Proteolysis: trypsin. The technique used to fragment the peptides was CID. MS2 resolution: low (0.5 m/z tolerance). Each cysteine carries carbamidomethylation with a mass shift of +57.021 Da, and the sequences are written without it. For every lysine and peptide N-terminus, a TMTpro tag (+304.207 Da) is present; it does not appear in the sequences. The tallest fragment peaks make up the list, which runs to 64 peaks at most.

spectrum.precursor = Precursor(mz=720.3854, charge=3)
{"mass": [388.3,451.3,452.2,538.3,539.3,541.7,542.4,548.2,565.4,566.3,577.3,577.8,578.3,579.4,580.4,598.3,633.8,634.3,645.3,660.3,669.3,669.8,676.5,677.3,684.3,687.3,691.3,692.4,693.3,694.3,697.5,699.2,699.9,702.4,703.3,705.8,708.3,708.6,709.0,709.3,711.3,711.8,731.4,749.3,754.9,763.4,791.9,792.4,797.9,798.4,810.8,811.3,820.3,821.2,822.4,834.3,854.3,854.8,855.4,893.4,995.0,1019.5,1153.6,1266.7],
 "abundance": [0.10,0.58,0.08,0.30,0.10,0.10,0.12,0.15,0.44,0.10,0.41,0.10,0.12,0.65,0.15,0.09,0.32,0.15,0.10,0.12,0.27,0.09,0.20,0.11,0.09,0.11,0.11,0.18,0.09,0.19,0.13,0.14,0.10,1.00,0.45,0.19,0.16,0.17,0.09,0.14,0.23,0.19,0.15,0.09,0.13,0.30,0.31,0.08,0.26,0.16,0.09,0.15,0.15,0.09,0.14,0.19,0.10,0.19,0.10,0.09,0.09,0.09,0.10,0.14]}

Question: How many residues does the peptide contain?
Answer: Peptide length = 13 residues.

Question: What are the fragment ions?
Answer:
y1 +K 451.3
y2 +N 565.4
y3 +E 694.3
y4 +Q 822.4
y5 +A 893.4
b3 +DYQ 711.3
b6^2+ +EEI 541.7
b7 +A 1153.6
b7^2+ 577.3
b8 +I 1266.7
b8^2+ 633.8
b9^2+ +A 669.3
b11^2+ +QE 797.9
b12^2+ +N 854.8
y9^2+ or b9-H2O^2+ 660.3
y1 isotope 452.2
y2 isotope 566.3

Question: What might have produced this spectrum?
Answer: {"DYQEEIAIAQENK": "confident"}

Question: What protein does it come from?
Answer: Nesprin-1 (SYNE1, Q8NF91), residues 7821 to 7833.

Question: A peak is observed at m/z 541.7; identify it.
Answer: The identity of the m/z 541.7 peak is b6^2+: the first 6 residues (DYQEEI), charge 2+.

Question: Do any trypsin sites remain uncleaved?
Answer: No, none.